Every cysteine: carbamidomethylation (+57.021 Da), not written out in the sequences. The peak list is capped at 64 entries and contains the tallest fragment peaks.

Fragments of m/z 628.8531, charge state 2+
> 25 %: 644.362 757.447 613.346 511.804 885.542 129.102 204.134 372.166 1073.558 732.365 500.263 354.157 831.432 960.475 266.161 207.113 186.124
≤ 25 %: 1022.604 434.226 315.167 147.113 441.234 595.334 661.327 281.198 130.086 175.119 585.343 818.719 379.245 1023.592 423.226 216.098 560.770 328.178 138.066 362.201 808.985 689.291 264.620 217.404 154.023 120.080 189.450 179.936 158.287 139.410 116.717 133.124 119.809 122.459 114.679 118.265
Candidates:
- SFHKIPLTEGK: high
Elemental formula: C58H93N15O16; Share of listed intensity explained: 69%; Residues whose order the peaks leave open: P6-L7, T8-E9
Ions assigned:
| m/z | ion |
|---|---|
| 147.113 | y1 |
| 204.134 | y2 |
| 434.226 | y4 |
| 644.362 | y6 |
| 757.447 | y7 |
| 885.542 | y8 |
| 1022.604 | y9 |
| 511.804 | y9^2 |
| 585.343 | y10^2 |
| 372.166 | b3 |
| 500.263 | b4 |
| 613.346 | b5 |
| 129.102 | y1-18 |
| 130.086 | y1-17 |
| 315.167 | y3-18 |
| 354.157 | b3-18 |
| 595.334 | b5-18 |
| 207.113 | a2 |
| 266.161 | internal HK |
| 379.245 | internal HKI |
| 441.234 | internal PLTE |
| 120.080 | F immonium |
Probably co-isolated: GKLEVASGNIDR, charge 2, m/z 629.84; its peaks: y1 175.119, b2 186.124, y6 661.327, y7 732.365, y8 831.432, y9 960.475, y10 1073.558

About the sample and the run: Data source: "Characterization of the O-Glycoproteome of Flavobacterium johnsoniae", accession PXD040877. Organism: Flavobacterium johnsoniae UW101. Conditions of this sample: strain: UW101; extract: SDS-PAGE gel bands, trypsin digest. Proteolytic enzyme: trypsin. Instrument of acquisition: Orbitrap Fusion Lumos.